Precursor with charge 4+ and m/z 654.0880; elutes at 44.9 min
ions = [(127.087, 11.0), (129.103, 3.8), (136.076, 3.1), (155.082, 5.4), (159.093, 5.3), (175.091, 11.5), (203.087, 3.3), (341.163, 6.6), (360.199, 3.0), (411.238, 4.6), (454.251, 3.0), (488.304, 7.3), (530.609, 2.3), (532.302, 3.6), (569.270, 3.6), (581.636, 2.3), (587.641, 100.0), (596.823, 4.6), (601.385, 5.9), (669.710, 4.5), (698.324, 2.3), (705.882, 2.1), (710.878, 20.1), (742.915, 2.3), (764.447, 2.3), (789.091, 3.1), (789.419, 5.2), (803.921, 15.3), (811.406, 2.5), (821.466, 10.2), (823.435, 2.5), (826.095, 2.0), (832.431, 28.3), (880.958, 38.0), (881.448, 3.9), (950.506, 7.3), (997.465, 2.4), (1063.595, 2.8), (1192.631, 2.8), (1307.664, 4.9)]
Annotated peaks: 596.823 y10-H2O^2+; 669.710 y17^3+; 705.882 y12^2+; 789.091 y20^3+; 789.419 y20^3+ iso1; 1192.631 y10-H2O
Candidate sequences: {"M[Oxidation]TDQDIRDVIEAVQTVVEHSRR": 0.60}
Probable second peptide in the scan: AMPGWLDELEGYIKQGR, charge 3, m/z 655.00; its peaks: 203.087 b2; 360.199 y3; 821.466 y7; 950.506 y8; 1063.595 y9; 1307.664 y11

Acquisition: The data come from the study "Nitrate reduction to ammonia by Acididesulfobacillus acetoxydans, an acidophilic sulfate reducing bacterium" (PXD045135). Material from Acididesulfobacillus acetoxydans was analysed. Sample conditions: strain: DSM 29876; material: cells; medium: anoxic basal medium with glycerol and yeast extract; time: mid-exponential phase; treatment: sulfate as electron acceptor (20 mM sulfate). Digestion of the proteins employed trypsin. Spectra from Orbitrap Exploris 480, fragmentation method HCD.